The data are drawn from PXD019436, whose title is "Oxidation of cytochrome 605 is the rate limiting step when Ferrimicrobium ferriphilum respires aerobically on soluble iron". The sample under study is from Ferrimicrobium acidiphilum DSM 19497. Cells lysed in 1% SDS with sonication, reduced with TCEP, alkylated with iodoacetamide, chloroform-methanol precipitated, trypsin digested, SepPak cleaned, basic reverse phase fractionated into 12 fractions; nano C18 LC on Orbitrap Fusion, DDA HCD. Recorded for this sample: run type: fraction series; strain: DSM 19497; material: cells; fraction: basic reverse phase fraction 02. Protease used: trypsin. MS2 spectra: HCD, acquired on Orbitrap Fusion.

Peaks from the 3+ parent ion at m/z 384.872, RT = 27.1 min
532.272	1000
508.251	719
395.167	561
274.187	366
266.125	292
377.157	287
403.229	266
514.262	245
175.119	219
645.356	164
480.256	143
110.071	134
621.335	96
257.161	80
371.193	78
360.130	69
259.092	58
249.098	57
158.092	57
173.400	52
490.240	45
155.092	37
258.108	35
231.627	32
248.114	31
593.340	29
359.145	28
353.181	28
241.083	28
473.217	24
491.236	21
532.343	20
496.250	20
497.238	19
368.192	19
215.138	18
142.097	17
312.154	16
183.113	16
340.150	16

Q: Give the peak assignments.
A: 175.12 [y1+ +R], 274.19 [y2+ +V], 403.23 [y3+ +E], 532.27 [y4+ +E], 645.36 [y5+ +I], 266.13 [b2+ +HQ], 395.17 [b3+ +E], 508.25 [b4+ +L], 621.34 [b5+ +I], 158.09 [y1-NH3+], 257.16 [y2-NH3+], 514.26 [y4-H2O+], 248.11 [b2-H2O+], 249.10 [b2-NH3+], 377.16 [b3-H2O+], 490.24 [b4-H2O+], 480.26 [a4+], 593.34 [a5+], 241.08 [int(EE-H2O)], 258.11 [int(QE)], 259.09 [int(EE)], 353.18 [int(QEL-H2O)], 371.19 [int(QEL)], 110.07 [H immonium]

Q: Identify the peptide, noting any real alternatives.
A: HQELIEEVR
Probability: 0.99

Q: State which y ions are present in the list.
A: y1, y2, y3, y4 and y5.

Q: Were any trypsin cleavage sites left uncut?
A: None.

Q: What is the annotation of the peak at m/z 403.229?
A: The peak at m/z 403.229 comes from y3+, that is, the last 3 residues (EVR), charge 1+.